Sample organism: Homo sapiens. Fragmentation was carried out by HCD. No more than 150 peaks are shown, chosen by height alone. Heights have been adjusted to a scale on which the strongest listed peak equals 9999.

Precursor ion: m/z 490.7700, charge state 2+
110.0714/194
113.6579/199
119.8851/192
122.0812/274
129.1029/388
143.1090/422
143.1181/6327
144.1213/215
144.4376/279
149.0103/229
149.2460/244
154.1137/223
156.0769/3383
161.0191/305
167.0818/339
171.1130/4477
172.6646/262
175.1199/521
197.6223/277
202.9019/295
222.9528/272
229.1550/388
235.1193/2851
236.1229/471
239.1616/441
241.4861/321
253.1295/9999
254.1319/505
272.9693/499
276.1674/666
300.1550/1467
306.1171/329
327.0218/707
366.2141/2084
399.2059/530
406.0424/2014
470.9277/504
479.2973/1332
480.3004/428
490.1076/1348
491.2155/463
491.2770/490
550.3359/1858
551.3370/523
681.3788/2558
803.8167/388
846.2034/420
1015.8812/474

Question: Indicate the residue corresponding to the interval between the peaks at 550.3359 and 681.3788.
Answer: Delta = 131.0429; match: methionine (M) (residue mass 131.0405).

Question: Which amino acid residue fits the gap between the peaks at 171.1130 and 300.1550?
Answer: The distance between the peaks is 129.0420, which fits the residue mass of glutamate (E), 129.0426.

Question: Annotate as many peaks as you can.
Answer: y1+ 156.08, y2+ 253.13, y3+ 366.21, y4+ 479.30, y5+ 550.34, y6+ 681.38, b2+ 171.11, b3+ 300.16, y2-H2O+ 235.12, a2+ 143.12, Imm-H 110.07, a2+ M+1 144.12, y2-H2O+ M+1 236.12, y2+ M+1 254.13, y4+ M+1 480.30, y5+ M+1 551.34

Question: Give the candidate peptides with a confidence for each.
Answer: GLEMALLPH (0.90)